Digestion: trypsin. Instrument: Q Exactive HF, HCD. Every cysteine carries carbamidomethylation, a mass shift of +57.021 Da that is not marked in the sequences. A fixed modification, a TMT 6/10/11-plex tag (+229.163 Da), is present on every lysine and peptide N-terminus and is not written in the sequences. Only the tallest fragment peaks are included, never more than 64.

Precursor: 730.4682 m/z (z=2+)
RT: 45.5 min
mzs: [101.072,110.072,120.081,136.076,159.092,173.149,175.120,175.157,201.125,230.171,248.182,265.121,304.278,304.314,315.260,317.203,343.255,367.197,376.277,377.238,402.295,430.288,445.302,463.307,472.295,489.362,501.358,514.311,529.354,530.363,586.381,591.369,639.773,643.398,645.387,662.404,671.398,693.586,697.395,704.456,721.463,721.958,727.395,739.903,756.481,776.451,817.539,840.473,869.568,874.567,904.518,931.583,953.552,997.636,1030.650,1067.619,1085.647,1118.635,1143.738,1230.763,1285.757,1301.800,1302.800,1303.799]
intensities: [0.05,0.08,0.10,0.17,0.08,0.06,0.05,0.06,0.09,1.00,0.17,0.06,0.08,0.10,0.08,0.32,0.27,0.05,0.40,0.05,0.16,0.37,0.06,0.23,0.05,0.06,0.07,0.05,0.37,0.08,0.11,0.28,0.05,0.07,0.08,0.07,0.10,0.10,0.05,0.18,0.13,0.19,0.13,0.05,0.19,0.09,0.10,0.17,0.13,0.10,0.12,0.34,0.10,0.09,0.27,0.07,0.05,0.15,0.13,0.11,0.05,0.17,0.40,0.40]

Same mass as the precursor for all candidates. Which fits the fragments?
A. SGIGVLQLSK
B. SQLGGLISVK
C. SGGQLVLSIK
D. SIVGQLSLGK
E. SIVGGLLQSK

Answer E: SIVGGLLQSK. For the b and y ions, the match counts are 9 for A, 3 for B, 4 for C, 9 for D and 17 for E.

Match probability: 99%
Peaks accounted for: immonium Q at 101.072 | whole tag at 230.171 | b1 at 317.203 | y1 at 376.277 | a2 at 402.295 | b2 at 430.288 | y2-H2O at 445.302 | y2 at 463.307 | a3 at 501.358 | b3 at 529.354 | b4 at 586.381 | y3 at 591.369 | b5 at 643.398 | y4 at 704.456 | prec-H2O++ at 721.463 | prec-NH3++ at 721.958 | b6 at 756.481 | y5 at 817.539 | b7 at 869.568 | y6 at 874.567 | y7 at 931.583 | b8 at 997.636 | y8 at 1030.650 | b9-NH3 at 1067.619 | y9 at 1143.738